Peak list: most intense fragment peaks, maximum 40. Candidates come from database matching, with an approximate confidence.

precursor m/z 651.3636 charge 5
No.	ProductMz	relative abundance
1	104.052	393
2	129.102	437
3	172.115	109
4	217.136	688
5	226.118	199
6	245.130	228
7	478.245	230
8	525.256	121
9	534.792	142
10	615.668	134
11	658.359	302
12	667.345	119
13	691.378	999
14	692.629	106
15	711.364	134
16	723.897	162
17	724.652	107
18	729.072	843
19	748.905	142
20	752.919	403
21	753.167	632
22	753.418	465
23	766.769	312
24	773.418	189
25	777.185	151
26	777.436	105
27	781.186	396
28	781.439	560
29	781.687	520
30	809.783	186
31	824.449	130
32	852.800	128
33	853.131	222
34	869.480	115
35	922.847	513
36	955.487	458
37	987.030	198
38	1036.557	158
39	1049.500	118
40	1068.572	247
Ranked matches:
1. MLNKPIEEIIVQNGKVIGVKSEGEIARC[+57.0215]K [99%]
Mods: carbamidomethylation on C28; Calculated monoisotopic mass: 3251.7734 Da; Source protein: Rab GDP dissociation inhibitor beta (GDI2, P50395); Location: 250-278; Species: Homo sapiens; Order not fixed by the main ion series: M1-L2, N3-K4, P5-I6, N13-K15, G18-K20, S21-E24, I25-K29
Peak assignments: y19 3+ at 691.378, y20 3+ at 729.072, a2 at 217.136, y25 3+ at 922.847, b13-NH3 2+ at 753.418, b8 at 955.487, y1-H2O at 129.102, b13-H2O 2+ at 752.919, imm(M) at 104.052, y21 3+ at 766.769, y18 3+ at 658.359, b9 at 1068.572, b8 2+ at 478.245, b2 at 245.130, y23 3+ M+1 at 853.131, y18 2+ at 987.030, y14 2+ at 773.418, y22 3+ at 809.783, y13 2+ at 723.897, y19 2+ at 1036.557, b9 2+ at 534.792, y17 3+ at 615.668, y23 3+ at 852.800, y9 2+ at 525.256, y12 2+ at 667.345, y9 at 1049.500, b24 3+ at 869.480

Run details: Taxon: Homo sapiens. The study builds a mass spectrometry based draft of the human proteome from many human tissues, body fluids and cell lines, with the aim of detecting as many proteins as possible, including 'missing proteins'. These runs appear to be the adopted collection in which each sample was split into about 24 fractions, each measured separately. MS/MS fragmentation: HCD.